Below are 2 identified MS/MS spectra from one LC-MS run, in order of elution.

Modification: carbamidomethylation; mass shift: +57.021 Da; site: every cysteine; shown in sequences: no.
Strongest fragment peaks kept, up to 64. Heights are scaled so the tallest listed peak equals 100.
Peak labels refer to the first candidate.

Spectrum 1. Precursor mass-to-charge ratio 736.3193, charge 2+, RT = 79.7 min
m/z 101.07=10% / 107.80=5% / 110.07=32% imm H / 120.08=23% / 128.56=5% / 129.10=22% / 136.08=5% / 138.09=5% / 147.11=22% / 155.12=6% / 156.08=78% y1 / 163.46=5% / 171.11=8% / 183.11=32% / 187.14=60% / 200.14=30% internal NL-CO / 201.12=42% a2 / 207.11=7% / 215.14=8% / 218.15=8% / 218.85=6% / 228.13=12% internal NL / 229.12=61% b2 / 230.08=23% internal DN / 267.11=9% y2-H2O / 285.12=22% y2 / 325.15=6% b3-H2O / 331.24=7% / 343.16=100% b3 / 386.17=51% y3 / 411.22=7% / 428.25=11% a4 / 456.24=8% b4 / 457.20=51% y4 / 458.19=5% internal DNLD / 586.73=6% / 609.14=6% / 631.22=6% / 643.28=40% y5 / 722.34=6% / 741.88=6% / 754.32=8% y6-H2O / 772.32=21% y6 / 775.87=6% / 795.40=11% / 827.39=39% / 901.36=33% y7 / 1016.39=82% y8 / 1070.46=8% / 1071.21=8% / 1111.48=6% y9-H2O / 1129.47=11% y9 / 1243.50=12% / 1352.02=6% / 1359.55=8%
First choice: LDNLDEEWATEH
Probability: 99%
PTMs: none | Intensity explained: 66% | Cleavages seen: 10 of 11 | Protein match: Protein odr-4 homolog (ODR4, Q5SWX8) | Location: 64-75

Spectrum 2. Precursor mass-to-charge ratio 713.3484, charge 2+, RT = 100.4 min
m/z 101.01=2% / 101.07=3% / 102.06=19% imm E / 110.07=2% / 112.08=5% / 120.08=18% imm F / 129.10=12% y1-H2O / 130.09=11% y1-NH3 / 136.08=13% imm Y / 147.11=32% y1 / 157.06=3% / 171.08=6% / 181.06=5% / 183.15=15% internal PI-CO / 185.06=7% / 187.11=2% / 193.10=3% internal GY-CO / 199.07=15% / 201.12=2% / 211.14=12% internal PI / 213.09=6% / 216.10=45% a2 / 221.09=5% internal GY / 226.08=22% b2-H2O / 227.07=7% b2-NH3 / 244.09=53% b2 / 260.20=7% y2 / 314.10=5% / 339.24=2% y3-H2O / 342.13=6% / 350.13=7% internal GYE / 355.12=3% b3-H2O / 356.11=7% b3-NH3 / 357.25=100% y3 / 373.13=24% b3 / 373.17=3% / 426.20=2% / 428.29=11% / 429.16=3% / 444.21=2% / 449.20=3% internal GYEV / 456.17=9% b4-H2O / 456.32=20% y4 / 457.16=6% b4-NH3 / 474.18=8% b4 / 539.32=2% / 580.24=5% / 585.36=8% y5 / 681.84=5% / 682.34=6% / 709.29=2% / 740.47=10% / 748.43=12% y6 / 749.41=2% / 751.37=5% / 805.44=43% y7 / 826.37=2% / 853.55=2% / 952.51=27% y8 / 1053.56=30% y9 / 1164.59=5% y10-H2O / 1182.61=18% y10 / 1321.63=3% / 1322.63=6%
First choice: NEETFGYEVPIK
Probability: 99%
PTMs: none | Intensity explained: 81% | Cleavages seen: 10 of 11 | Protein match: Malectin (MLEC, Q14165) | Location: 105-116

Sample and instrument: Source organism: Homo sapiens. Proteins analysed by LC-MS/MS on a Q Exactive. Sample details: method: Q Exactive, LC-MS/MS. Ions fragmented via HCD.